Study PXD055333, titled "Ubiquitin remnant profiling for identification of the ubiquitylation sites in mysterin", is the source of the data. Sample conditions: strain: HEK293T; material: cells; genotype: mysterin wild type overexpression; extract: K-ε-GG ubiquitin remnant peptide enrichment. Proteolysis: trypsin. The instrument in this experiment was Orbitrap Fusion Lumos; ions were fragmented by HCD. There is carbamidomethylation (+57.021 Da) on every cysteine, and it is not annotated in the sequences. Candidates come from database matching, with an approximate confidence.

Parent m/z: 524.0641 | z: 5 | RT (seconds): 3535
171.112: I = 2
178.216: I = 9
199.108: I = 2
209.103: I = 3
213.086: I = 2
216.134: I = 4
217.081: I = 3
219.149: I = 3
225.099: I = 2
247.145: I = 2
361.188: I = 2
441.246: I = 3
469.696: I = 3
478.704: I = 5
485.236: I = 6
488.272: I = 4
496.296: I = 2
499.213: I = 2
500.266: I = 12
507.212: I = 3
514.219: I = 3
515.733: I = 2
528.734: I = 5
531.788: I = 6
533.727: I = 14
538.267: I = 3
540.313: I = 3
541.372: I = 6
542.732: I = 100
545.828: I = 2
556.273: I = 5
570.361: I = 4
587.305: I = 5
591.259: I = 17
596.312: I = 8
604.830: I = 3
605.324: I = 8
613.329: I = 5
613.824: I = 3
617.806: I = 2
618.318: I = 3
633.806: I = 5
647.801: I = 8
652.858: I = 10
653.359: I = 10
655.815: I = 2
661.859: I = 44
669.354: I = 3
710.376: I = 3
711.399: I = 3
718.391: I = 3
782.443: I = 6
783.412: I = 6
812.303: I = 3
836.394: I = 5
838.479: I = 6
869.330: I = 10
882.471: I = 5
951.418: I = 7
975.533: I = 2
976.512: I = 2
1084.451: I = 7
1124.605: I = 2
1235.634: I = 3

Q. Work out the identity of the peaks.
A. y4 485.24; y5 +A 556.27; y6 +L 669.35; y7 +N 783.41; y8 +V 882.47; y9 +K(+114.04) 1124.61; y10 2+ +T 613.33; y11 2+ +P 661.86; y12 2+ +L 718.39; b2 +SK 216.13; b8 2+ 478.70; b9 2+ +A 514.22; b10 +G 1084.45; b10 2+ 542.73; b11 2+ +P 591.26; b12 2+ +L 647.80; y5-H2O 538.27; y11-H2O 2+ 652.86; b2-NH3 199.11; b8-H2O 2+ 469.70; b10-H2O 2+ 533.73; internal AH 209.10; internal SE 217.08; internal HS 225.10; internal PTK(+114.04) 441.25; internal PTK(+114.04)V 540.31; y11-H2O 2+ iso1 653.36

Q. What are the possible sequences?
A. SKTEDHEEAGPLPTK(+114.04)VNLAHSEI 99%

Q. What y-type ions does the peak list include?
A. y4, y5, y6, y7, y8, y9, y10, y11 and y12.

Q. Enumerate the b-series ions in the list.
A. b2, b8, b9, b10, b11 and b12.